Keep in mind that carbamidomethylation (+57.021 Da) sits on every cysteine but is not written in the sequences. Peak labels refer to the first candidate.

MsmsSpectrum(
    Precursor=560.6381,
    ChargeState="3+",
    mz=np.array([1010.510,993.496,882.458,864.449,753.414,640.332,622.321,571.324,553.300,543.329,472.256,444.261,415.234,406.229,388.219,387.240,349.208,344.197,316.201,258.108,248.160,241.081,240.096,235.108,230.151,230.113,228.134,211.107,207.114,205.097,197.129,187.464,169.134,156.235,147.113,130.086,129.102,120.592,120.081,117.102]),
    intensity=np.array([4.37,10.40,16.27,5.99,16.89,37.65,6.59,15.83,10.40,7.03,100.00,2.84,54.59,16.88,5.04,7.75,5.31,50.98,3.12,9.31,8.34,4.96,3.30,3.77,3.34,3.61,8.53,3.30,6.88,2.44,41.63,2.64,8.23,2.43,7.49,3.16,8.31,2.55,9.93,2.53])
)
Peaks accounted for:
m/z 147.11: y1
m/z 248.16: y2
m/z 349.21: y3
m/z 406.23: y4
m/z 553.30: y5
m/z 640.33: y6
m/z 753.41: y7
m/z 882.46: y8
m/z 1010.51: y9
m/z 197.13: b2
m/z 344.20: b3
m/z 415.23: b4
m/z 472.26: b5
m/z 571.32: b6
m/z 129.10: y1-H2O
m/z 130.09: y1-NH3
m/z 230.15: y2-H2O
m/z 388.22: y4-H2O
m/z 622.32: y6-H2O
m/z 864.45: y8-H2O
m/z 993.50: y9-NH3
m/z 169.13: a2
m/z 316.20: a3
m/z 387.24: a4
m/z 444.26: a5
m/z 543.33: a6
m/z 205.10: GF internal
m/z 207.11: SF-CO internal
m/z 228.13: VQ internal
m/z 230.11: QE-CO internal
m/z 235.11: SF internal
m/z 240.10: QE-H2O internal
m/z 258.11: QE internal
m/z 120.08: F immonium
ID: [+26.0157]-LGFAGVVQEISFGTTK (confidence 90%)
Modifications: an acetaldehyde adduct on the N-terminus; Share of listed intensity explained: 96%; Cleavages seen: 14 of 15; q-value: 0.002; Organism: Mus musculus; Residues the ladder does not order: L1-G2

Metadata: The sample comes from Mus musculus. Conditions of this sample: material: testis; genotype: wild type; extract: PDCD5 immunoprecipitate. Proteolysis was carried out with trypsin. Measured on Q Exactive Plus. Fragment peaks have been charge-reduced to 1+ wherever their charge could be determined.